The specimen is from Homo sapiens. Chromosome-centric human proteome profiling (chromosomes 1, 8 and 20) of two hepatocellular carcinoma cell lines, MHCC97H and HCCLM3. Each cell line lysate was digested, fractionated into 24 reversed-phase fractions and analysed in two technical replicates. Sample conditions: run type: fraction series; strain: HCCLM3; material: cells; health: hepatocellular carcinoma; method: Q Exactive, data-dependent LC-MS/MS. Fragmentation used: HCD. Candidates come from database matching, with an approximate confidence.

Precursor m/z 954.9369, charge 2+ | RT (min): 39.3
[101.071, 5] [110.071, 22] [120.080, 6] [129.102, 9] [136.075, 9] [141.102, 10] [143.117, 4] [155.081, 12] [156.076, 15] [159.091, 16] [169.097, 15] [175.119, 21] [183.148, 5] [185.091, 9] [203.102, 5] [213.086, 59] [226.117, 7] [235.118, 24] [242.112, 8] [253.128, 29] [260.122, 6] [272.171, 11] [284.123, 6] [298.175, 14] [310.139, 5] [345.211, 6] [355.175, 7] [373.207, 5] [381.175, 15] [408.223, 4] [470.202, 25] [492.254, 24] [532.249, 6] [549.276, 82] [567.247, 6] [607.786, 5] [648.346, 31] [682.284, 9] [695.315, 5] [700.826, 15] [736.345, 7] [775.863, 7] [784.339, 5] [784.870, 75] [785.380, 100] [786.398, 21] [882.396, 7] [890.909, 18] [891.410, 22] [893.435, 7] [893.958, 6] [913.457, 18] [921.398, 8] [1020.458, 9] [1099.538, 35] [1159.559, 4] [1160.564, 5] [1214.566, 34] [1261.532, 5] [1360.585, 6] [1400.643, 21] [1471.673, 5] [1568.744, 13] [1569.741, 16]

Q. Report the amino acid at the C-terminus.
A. It is arginine (R).

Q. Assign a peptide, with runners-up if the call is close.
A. GAPDPAWDWQHVGPGYR 0.99

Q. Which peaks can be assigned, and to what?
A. 101.071 is a2+, 110.071 is imm H, 136.075 is imm Y, 141.102 is int AP-CO, 155.081 is int GP, 159.091 is imm W, 169.097 is int AP, 175.119 is y1+, 185.091 is int PD-CO, 213.086 is int PD, 226.117 is b3+, 284.123 is int APD, 310.139 is int PDP, 355.175 is int PAW, 381.175 is int APDP, 470.202 is int DPAW, 492.254 is y4+, 532.249 is y5-NH3+, 549.276 is y5+, 607.786 is y10++, 648.346 is y6+, 682.284 is int PDPAWD, 695.315 is b7+, 700.826 is y11++, 736.345 is y12++, 775.863 is y13-H2O++, 784.339 is int PAWDWQ, 784.870 is y13++, 882.396 is y15-NH3++, 890.909 is y15++, 891.410 is y15++ isotope, 913.457 is y8+, 1099.538 is y9+, 1214.566 is y10+, 1261.532 is b11+, 1400.643 is y11+, 1471.673 is y12+, 1568.744 is y13+, 1569.741 is y13+ isotope